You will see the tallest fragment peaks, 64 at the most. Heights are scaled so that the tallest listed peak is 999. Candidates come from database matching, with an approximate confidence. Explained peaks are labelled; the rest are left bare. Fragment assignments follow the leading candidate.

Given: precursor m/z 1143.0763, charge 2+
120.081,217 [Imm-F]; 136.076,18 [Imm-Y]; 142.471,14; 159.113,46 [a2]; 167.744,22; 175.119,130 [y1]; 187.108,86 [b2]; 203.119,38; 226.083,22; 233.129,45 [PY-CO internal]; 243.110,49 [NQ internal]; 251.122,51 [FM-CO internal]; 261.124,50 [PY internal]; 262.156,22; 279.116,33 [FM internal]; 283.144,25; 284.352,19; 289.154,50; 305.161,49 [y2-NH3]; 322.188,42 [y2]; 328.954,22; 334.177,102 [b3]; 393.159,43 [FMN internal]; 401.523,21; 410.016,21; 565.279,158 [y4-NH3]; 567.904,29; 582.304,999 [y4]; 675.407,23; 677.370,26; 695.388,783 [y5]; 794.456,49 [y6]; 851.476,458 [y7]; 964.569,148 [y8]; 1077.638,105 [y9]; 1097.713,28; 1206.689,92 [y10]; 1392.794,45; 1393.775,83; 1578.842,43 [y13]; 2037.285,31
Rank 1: SVFMNQGEWELLGVLPYFR
ID confidence: near certain, 99%
Could also be: none found
Modified residues: none
Molecular formula: C108H157N25O28S
Calculated monoisotopic mass: 2284.1351 Da
Matched intensity: 87%
Backbone bonds with an ion: 12 of 18
Protein's organism: Homo sapiens

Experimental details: The biological material was derived from Homo sapiens. The protease here was trypsin. The peptide ions were fragmented by HCD.